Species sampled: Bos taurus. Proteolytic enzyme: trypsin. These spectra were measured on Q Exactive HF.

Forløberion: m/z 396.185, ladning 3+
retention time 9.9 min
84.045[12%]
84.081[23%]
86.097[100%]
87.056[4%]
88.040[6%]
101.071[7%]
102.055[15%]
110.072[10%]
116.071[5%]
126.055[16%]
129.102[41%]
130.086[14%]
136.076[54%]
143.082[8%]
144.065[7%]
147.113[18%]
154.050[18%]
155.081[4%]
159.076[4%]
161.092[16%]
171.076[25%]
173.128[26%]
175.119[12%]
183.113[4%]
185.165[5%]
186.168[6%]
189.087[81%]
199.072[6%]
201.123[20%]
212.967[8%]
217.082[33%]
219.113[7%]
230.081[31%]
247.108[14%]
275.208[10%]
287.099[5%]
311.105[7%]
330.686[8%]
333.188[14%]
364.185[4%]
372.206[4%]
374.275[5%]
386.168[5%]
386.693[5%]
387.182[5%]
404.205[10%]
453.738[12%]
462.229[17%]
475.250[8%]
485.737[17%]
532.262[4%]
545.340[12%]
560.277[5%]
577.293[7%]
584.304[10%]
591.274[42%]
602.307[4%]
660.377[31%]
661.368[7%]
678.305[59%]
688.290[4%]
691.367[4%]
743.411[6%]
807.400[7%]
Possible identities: {"SEYM(ox)DGNVKK": "confident, 99%"}
Modified residues: oxidation on M4
Formula: C49H79N13O19S
Intensity explained: 40%
Protein: Aminopeptidase N (ANPEP, P79098)
Organism: Bos taurus
Measured neutral mass: 1185.533 Da
Peak labels:
84.045: Imm-E-18
84.081: Imm-K-17
87.056: Imm-N
88.040: Imm-D
102.055: Imm-E
129.102: y1-18
130.086: y1-17
136.076: Imm-Y
147.113: y1
189.087: a2
199.072: b2-18
217.082: b2
275.208: y2
287.099: internal-DGN
330.686: y6^2+
372.206: y7-64^2+
374.275: y3
386.168: internal-DGNV
404.205: y7^2+
453.738: y8-64^2+
485.737: y8^2+
545.340: y5
807.400: y7